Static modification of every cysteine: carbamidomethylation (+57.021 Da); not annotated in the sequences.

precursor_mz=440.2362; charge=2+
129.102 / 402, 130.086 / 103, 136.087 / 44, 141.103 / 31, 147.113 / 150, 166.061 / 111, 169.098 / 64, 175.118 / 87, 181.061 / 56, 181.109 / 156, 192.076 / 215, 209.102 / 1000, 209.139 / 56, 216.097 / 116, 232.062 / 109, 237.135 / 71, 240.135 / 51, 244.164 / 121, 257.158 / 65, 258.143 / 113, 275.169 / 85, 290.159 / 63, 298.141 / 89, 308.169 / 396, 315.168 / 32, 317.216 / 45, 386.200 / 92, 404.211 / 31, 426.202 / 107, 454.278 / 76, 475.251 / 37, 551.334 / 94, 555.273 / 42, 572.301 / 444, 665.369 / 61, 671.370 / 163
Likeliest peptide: AHVPAEQK, probability 0.99
PTMs: none; Bond coverage: 6 of 7; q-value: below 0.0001; Neutral mass: 878.458 Da; Residues whose order the peaks leave open: A1-H2
What each peak is:
129.102 / 402 y1-H2O, 130.086 / 103 y1-NH3, 136.087 / 44 unknown, 141.103 / 31 PA-CO internal, 147.113 / 150 y1, 166.061 / 111 unknown, 169.098 / 64 PA internal, 175.118 / 87 unknown, 181.061 / 56 unknown, 181.109 / 156 a2, 192.076 / 215 unknown, 209.102 / 1000 b2, 209.139 / 56 HV-CO internal, 216.097 / 116 unknown, 232.062 / 109 unknown, 237.135 / 71 HV internal, 240.135 / 51 unknown, 244.164 / 121 unknown, 257.158 / 65 y2-H2O, 258.143 / 113 y2-NH3, 275.169 / 85 y2, 290.159 / 63 b3-H2O, 298.141 / 89 unknown, 308.169 / 396 b3, 315.168 / 32 unknown, 317.216 / 45 unknown, 386.200 / 92 y3-H2O, 404.211 / 31 y3, 426.202 / 107 unknown, 454.278 / 76 unknown, 475.251 / 37 y4, 551.334 / 94 unknown, 555.273 / 42 y5-NH3, 572.301 / 444 y5, 665.369 / 61 unknown, 671.370 / 163 y6

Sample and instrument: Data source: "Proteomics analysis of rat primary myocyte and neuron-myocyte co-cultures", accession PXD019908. The sample is from Rattus norvegicus. Digestion of the proteins employed trypsin. Instrument | Q Exactive.